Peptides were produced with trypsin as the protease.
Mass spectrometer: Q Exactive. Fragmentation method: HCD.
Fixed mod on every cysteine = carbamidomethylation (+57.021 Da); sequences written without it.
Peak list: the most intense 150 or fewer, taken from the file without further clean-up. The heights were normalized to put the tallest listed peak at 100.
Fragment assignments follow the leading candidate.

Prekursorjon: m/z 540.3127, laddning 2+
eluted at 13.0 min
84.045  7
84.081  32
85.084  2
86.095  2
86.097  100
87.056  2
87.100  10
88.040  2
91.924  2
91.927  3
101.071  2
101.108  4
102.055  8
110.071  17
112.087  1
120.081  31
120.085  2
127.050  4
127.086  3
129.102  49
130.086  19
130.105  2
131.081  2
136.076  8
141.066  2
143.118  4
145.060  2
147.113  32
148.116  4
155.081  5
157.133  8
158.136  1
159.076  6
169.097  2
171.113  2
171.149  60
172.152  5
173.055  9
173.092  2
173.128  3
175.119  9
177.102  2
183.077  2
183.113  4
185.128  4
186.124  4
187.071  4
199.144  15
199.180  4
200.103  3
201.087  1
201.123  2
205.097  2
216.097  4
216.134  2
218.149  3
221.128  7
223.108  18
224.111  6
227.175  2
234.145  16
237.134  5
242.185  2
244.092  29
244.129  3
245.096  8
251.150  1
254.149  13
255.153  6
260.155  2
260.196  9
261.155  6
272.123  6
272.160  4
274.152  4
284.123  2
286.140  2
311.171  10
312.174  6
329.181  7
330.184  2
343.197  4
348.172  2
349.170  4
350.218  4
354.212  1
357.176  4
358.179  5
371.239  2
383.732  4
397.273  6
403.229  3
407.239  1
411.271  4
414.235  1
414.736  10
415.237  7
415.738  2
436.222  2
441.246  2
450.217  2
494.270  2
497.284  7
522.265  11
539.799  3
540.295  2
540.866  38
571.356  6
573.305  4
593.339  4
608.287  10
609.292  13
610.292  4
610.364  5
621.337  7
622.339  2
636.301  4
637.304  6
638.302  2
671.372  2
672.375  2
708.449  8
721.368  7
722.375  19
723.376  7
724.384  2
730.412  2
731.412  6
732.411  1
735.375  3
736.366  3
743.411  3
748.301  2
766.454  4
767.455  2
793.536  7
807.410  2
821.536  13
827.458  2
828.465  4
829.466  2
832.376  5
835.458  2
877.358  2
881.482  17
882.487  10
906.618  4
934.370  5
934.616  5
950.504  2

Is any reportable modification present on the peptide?
The answer is no.

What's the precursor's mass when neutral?
With 1.00728 as the proton mass, (m/z − 1.00728) × 2 = 1078.611 Da.

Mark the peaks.
- y1, 147.113
- y2, 261.155
- y4, 497.284
- y5, 610.364
- y7, 766.454
- y7^2, 383.732
- y8, 881.482
- y8^2, 441.246
- b2, 199.144
- y1-18, 129.102
- y1-17, 130.086
- y2-17, 244.129
- y3-17, 343.197
- y5-17, 593.339
- a2, 171.149
- internal-VDG, 272.123
- internal-VLH, 350.218
- internal-GVLH, 407.239
- Imm-K-17, 84.081
- Imm-L/I, 86.097
- Imm-N, 87.056
- Imm-D, 88.040
- Imm-K, 101.108
- Imm-H, 110.071
- Imm-K-17 isotope, 85.084
- Imm-L/I isotope, 87.100
- y1-18 isotope, 130.105
- y1 isotope, 148.116
- a2 isotope, 172.152
- y7 isotope, 767.455
- y8 isotope, 882.487

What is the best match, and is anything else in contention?
1. VVDGVLHVNK - 99%

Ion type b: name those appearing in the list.
b2.

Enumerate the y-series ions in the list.
y1, y2, y4, y5, y7 and y8.

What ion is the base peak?
The peak at m/z 86.097 is Imm-L/I: the immonium ion of leucine or isoleucine.